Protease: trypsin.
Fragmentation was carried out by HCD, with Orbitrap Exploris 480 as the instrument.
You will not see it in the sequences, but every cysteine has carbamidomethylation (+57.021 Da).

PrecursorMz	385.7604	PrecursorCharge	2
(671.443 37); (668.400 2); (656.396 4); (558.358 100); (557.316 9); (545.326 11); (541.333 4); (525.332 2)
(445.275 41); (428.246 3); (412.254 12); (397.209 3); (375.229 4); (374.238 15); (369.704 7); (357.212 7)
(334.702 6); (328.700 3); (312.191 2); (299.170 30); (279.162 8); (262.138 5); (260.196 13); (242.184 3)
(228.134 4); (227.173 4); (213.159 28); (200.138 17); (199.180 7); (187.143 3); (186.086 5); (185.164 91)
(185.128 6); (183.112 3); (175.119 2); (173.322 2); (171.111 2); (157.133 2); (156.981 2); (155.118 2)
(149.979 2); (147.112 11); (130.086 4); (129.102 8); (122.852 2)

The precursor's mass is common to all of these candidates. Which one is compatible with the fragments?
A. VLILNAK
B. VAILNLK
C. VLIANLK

(C)
Count of matched b and y ions: 5 for A, 5 for B and 7 for C.

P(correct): 0.99
Assignments: 129.102 (y1-H2O), 130.086 (y1-NH3), 147.112 (y1), 157.133 (int IA-CO), 185.128 (int IA), 185.164 (a2), 186.086 (int AN), 199.180 (int LI-CO), 200.138 (int NL-CO), 213.159 (b2), 227.173 (int LI), 228.134 (int NL), 242.184 (y2-H2O), 260.196 (y2), 299.170 (int IAN), 357.212 (y3-NH3), 374.238 (y3), 412.254 (int LIAN), 428.246 (y4-NH3), 445.275 (y4), 541.333 (y5-NH3), 558.358 (y5), 671.443 (y6)